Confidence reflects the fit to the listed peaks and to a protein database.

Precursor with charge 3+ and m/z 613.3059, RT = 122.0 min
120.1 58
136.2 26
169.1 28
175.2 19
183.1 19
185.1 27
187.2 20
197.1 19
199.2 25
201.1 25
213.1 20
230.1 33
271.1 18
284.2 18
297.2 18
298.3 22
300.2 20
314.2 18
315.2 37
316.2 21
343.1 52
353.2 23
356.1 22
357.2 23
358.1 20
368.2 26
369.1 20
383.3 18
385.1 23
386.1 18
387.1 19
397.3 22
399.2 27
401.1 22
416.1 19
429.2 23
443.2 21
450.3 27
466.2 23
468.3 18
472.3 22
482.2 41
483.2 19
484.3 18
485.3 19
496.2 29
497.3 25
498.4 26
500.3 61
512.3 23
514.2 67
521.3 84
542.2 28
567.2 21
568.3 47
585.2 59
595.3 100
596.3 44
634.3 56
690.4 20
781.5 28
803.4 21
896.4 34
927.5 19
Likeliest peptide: DGGIIGEATQDFIAQFR
How sure: confident, 99%
Monoisotopic mass: 1836.9006 Da
Precursor error: -2.6 ppm
Bonds covered: 9 of 16
Measured neutral mass: 1836.896 Da
Order taken from the database: D1-G3, I5-A8, T9-Q10, Q15-F16
Annotation:
120.1 58 Imm-F
136.2 26 unknown
169.1 28 unknown
175.2 19 y1
183.1 19 unknown
185.1 27 unknown
187.2 20 unknown
197.1 19 unknown
199.2 25 unknown
201.1 25 unknown
213.1 20 unknown
230.1 33 b3
271.1 18 unknown
284.2 18 unknown
297.2 18 unknown
298.3 22 unknown
300.2 20 unknown
314.2 18 unknown
315.2 37 unknown
316.2 21 unknown
343.1 52 b4
353.2 23 unknown
356.1 22 unknown
357.2 23 b8++
358.1 20 unknown
368.2 26 unknown
369.1 20 unknown
383.3 18 unknown
385.1 23 unknown
386.1 18 unknown
387.1 19 unknown
397.3 22 unknown
399.2 27 unknown
401.1 22 unknown
416.1 19 unknown
429.2 23 unknown
443.2 21 unknown
450.3 27 y3
466.2 23 unknown
468.3 18 unknown
472.3 22 unknown
482.2 41 unknown
483.2 19 unknown
484.3 18 unknown
485.3 19 a6
496.2 29 unknown
497.3 25 unknown
498.4 26 unknown
500.3 61 unknown
512.3 23 unknown
514.2 67 unknown
521.3 84 y4
542.2 28 unknown
567.2 21 unknown
568.3 47 unknown
585.2 59 unknown
595.3 100 unknown
596.3 44 unknown
634.3 56 y5
690.4 20 unknown
781.5 28 y6
803.4 21 unknown
896.4 34 y7
927.5 19 unknown

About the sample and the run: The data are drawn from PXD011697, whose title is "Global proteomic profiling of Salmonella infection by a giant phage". The sample: organism: Salmonella enterica serovar Typhimurium; material: cells; medium: M9CA medium with glucose. Protein cleavage by trypsin. Acquisition instrument: Orbitrap Fusion Lumos. Fragment tolerance: 0.5 m/z.